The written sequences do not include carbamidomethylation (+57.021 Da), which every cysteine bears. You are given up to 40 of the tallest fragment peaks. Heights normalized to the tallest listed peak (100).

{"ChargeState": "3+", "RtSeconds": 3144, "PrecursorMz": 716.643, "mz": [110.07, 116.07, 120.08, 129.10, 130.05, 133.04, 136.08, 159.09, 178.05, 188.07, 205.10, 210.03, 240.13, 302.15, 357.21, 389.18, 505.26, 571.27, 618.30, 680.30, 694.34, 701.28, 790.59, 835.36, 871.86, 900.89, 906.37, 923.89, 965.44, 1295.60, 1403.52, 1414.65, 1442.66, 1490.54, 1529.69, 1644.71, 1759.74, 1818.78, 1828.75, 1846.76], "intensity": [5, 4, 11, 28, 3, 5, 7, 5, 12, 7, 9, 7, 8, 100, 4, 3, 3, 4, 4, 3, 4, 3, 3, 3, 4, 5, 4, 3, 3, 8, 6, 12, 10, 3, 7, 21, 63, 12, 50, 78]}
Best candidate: KEVCYERLGCFSDDSPW
Posterior probability: 99%
Other possibilities: -
Molecular formula: C93H134N24O31S2; Bond coverage: 10 of 16; Protein: Pancreatic triacylglycerol lipase (PNLIP, P16233); Location: 17-33; Precursor neutral mass: 2146.907 Da; Order taken from the database: K1-V3, C4-Y5, E6-R7, L8-C10
Matched peaks: 120.08 [imm(F)]; 133.04 [imm(C(cam))]; 136.08 [imm(Y)]; 159.09 [imm(W)]; 205.10 [y1]; 240.13 [b2-H2O]; 302.15 [y2]; 357.21 [b3]; 389.18 [y3]; 680.30 [b5]; 871.86 [b14-NH3^2]; 923.89 [b15^2]; 965.44 [b7]; 1295.60 [b10]; 1414.65 [a11]; 1442.66 [b11]; 1529.69 [b12]; 1644.71 [b13]; 1759.74 [b14]; 1818.78 [a15]; 1828.75 [b15-H2O]; 1846.76 [b15]

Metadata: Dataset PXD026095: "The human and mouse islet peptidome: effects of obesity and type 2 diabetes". Species in the dataset: Homo sapiens and Mus musculus. No protease was used to prepare these peptides. Instrument for these spectra: Q Exactive.